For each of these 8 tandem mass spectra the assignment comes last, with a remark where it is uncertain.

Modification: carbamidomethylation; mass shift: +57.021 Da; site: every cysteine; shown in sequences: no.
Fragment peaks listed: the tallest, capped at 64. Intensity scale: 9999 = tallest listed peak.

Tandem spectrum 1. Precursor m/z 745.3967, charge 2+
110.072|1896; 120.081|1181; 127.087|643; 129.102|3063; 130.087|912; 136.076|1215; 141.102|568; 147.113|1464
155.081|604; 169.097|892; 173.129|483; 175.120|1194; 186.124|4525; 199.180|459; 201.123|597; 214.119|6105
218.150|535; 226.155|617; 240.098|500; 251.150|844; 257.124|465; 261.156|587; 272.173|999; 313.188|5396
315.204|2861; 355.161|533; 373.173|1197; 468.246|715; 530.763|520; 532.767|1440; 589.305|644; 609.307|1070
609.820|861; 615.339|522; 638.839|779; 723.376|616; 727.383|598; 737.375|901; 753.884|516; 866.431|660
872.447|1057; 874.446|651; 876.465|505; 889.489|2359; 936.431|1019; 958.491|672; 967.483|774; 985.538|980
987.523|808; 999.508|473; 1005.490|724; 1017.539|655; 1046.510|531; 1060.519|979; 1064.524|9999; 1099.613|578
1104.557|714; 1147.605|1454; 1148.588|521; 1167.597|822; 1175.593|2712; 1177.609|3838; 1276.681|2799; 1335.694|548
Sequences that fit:
* NVVLPTETEVAPAK and a sodium ion in place of a proton (+21.982 Da), position not fixed by the fragments - 90%
Identified fragments: 1064.524 y(10), 214.119 b(2), 313.188 b(3), 186.124 a(2), 1177.609 y(11), 129.102 y(1)-H2O, 315.204 y(3), 1276.681 y(12), 1175.593 b(11), 147.113 y(1), 1147.605 a(11), 532.767 y(10)²⁺, 130.087 y(1)-NH3, 737.375 y(7), 169.097 internal AP, 638.839 y(12)²⁺, 967.483 y(9), 1005.490 b(9), 1104.557 b(10), 866.431 y(8), 589.305 y(11)²⁺, 201.123 y(2)-NH3, 141.102 internal AP-CO, 218.150 y(2), 1046.510 y(10)-H2O

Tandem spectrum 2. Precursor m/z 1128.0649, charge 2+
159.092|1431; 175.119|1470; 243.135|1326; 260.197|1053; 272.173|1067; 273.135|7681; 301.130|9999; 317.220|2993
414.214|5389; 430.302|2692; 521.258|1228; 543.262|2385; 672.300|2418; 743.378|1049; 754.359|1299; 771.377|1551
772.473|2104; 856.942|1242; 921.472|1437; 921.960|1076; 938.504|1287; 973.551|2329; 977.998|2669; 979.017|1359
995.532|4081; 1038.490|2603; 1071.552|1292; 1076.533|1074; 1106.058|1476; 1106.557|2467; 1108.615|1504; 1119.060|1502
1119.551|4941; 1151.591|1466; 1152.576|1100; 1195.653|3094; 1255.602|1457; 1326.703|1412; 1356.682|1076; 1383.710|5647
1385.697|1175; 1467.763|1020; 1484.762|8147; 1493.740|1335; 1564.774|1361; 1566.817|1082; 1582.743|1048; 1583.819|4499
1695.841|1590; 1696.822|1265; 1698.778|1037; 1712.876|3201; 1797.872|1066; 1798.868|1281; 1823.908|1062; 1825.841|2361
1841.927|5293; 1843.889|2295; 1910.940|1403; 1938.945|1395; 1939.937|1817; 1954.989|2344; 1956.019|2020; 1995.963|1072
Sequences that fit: unidentified

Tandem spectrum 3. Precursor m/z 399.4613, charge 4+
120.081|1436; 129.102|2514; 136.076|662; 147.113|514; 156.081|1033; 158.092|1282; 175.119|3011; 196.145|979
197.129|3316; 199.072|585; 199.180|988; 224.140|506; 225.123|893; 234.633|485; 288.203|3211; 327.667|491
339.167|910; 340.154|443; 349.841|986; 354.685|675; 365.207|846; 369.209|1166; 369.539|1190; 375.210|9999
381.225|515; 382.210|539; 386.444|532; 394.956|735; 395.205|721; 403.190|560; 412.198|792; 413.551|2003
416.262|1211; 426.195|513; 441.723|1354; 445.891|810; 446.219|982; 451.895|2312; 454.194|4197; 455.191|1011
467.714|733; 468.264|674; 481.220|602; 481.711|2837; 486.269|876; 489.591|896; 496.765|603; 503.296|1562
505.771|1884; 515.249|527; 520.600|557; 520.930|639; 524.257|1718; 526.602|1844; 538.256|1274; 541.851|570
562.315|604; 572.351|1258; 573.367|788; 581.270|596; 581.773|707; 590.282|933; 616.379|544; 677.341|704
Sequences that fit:
* QLDDLKVELSQLR plus a potassium ion in place of a proton (+37.956 Da), site not determined - 90%
Identified fragments: 375.210 y(9)³⁺, 454.194 b(4)-H2O, 288.203 y(2), 175.119 y(1), 481.711 b(8)-NH3²⁺, 451.895 y(11)³⁺, 413.551 y(10)³⁺, 505.771 y(8)²⁺, 503.296 y(4), 441.723 y(7)²⁺, 158.092 y(1)-NH3, 538.256 b(9)-NH3²⁺, 416.262 y(3), 590.282 b(10)²⁺, 339.167 b(3)-H2O, 489.591 y(12)³⁺, 225.123 b(2)-NH3, 486.269 y(4)-NH3, 394.956 parent-H2O⁴⁺, 395.205 parent-NH3⁴⁺, 581.773 b(10)-NH3²⁺, 677.341 y(11)²⁺, 562.315 y(9)²⁺, 496.765 y(8)-H2O²⁺, 481.220 b(8)-H2O²⁺, 581.270 b(10)-H2O²⁺, 616.379 y(5), 224.140 b(2)-H2O, 340.154 b(3)-NH3

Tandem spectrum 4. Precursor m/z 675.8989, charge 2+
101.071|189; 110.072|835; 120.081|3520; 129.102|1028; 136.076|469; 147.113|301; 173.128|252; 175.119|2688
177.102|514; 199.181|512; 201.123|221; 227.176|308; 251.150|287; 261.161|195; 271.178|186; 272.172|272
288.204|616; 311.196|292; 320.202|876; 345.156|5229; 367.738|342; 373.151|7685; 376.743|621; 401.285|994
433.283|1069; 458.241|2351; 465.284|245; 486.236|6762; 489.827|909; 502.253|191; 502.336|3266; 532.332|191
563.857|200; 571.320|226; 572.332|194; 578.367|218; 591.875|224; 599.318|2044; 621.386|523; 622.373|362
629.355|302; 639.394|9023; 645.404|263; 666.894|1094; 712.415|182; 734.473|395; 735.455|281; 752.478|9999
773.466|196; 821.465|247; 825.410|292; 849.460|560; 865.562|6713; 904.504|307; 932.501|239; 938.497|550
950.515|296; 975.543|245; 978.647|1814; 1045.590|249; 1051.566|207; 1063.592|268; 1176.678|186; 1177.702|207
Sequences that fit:
* [-18.0106]-EGGFLLLHTLLR - 75%
* another sequence or form - 25%
Identified fragments: 752.478 y(6), 639.394 y(5), 373.151 b(4), 486.236 b(5), 865.562 y(7), 345.156 a(4), 120.081 imm F, 502.336 y(4), 175.119 y(1), 458.241 a(5), 599.318 b(6), 978.647 y(8), 666.894 parent-H2O²⁺, 433.283 y(7)²⁺, 401.285 y(3), 489.827 y(8)²⁺, 110.072 imm H, 376.743 y(6)²⁺, 288.204 y(2), 849.460 b(8), 621.386 y(5)-H2O, 199.181 internal LL-CO, 734.473 y(6)-H2O, 622.373 y(5)-NH3, 367.738 y(6)-H2O²⁺, 227.176 internal LL, 950.515 b(9), 251.150 internal LH, 735.455 y(6)-NH3, 1063.592 b(10), 1045.590 b(10)-H2O, 821.465 a(8), 465.284 internal LLHT, 932.501 b(9)-H2O, 571.320 a(6), 591.875 y(10)²⁺, 261.161 internal FL, 271.178 y(2)-NH3, 1176.678 b(11)

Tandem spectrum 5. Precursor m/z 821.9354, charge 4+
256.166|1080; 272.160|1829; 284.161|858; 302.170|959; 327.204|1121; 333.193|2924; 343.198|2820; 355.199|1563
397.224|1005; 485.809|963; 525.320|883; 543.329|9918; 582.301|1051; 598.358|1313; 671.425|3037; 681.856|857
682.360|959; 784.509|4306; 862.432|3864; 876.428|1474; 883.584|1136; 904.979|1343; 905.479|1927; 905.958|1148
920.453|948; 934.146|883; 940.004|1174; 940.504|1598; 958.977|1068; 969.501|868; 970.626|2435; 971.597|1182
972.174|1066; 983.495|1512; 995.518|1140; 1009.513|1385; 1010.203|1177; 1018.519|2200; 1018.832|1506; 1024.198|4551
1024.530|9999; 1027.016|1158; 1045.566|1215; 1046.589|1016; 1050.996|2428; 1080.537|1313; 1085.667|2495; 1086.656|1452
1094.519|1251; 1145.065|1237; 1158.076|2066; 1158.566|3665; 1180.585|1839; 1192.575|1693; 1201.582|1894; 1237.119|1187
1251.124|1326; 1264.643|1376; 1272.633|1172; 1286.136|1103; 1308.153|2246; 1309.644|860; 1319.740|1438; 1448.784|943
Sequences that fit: none found

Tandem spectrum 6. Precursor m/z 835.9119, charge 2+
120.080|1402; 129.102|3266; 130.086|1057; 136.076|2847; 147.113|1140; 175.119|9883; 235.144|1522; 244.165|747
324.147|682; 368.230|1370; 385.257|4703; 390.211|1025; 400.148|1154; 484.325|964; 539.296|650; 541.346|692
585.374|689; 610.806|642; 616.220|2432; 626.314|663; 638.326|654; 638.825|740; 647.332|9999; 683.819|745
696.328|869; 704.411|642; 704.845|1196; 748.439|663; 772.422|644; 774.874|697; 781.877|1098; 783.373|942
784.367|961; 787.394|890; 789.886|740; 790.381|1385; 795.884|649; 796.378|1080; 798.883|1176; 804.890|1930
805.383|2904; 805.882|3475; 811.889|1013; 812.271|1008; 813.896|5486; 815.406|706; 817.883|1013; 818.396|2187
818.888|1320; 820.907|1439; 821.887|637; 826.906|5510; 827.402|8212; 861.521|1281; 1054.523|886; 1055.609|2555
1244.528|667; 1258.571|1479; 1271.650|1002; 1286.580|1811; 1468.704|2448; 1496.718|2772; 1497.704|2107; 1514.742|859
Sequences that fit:
* YVDSEGHLYTVPIR and a sodium ion in place of a proton (+21.982 Da), position not fixed by the fragments - 90%
Identified fragments: 175.119 y(1), 827.402 parent-NH3²⁺, 826.906 parent-H2O²⁺, 385.257 y(3), 136.076 imm Y, 1496.718 b(13), 1055.609 y(9), 1468.704 a(13), 616.220 b(5), 1286.580 b(11), 235.144 a(2), 1258.571 a(11), 368.230 y(3)-NH3, 861.521 y(7), 704.845 y(12)²⁺, 400.148 b(3), 484.325 y(4), 696.328 y(12)-NH3²⁺, 585.374 y(5), 748.439 y(6)

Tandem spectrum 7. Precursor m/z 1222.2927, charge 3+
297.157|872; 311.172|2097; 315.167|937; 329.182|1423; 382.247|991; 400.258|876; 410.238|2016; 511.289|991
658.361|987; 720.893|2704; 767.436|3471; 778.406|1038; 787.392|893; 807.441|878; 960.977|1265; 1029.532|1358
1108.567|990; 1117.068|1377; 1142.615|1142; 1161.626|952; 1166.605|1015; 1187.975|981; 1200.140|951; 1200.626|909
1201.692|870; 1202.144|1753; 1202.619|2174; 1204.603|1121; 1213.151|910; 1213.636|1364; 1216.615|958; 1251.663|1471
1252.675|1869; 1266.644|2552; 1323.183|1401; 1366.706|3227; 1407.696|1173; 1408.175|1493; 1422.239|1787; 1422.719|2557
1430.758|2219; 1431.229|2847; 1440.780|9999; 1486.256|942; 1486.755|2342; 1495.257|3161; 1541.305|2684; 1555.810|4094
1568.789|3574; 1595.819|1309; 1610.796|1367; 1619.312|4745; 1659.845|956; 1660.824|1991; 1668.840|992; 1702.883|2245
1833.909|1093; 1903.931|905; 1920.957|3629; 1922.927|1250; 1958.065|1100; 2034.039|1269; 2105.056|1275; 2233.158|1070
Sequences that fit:
* GIGTVTFEQSIEAVQAISMFN[+0.9840]GQLLFDRPMHVK - 99%
Chemical formula: C164H258N42O49S2; Mass error: +3.6 ppm; Explained intensity: 64%; Bond coverage: 19 of 32
Identified fragments: 1440.780 y(12), 1619.312 y(28)²⁺, 1555.810 y(13), 1920.957 y(16), 1568.789 y(27)²⁺, 767.436 y(6), 1366.706 y(24)²⁺, 1495.257 y(26)²⁺, 720.893 y(12)²⁺, 1266.644 y(22)²⁺, 1486.755 y(26)-H2O²⁺ 13C, 1702.883 y(14), 311.172 b(4)-H2O, 410.238 b(5)-H2O, 329.182 b(4), 1323.183 y(23)²⁺, 1117.068 y(19)²⁺, 1610.796 y(28)-NH3²⁺, 1029.532 y(8), 2105.056 y(18), 2034.039 y(17), 960.977 y(16)²⁺, 1142.615 y(9), 1833.909 y(15), 778.406 y(13)²⁺, 1166.605 y(20)²⁺, 1668.840 y(29)²⁺, 511.289 b(6)-H2O, 1108.567 y(19)-NH3²⁺, 658.361 b(7)-H2O, 1216.615 parent-NH3³⁺, 1659.845 y(29)-H2O²⁺, 1486.256 y(26)-H2O²⁺, 1903.931 y(16)-NH3, 787.392 b(8)-H2O

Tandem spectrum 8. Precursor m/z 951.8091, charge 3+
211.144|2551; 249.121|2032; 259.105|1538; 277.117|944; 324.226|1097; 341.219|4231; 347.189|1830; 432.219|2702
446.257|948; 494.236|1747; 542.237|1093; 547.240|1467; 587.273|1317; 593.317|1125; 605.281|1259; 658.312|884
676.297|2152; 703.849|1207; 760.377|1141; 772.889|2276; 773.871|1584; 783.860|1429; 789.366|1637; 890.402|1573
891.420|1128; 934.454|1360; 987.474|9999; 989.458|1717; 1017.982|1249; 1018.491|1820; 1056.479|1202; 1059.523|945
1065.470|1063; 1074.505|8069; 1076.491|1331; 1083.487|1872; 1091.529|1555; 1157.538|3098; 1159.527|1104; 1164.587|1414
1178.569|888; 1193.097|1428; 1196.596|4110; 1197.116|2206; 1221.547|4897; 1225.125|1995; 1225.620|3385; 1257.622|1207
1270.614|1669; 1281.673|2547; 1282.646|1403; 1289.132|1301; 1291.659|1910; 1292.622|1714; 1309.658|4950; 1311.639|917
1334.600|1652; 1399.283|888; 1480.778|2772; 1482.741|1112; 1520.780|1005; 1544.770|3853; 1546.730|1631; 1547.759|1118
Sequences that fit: not identified

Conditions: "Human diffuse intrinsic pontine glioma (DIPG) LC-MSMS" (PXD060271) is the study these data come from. Species sampled: Homo sapiens. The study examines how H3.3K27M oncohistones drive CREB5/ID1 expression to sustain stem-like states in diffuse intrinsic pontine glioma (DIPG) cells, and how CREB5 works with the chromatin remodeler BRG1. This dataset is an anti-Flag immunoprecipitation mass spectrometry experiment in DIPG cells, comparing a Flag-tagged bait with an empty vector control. Proteins were proteolysed with trypsin. Instrument: Q Exactive HF; fragmentation: HCD.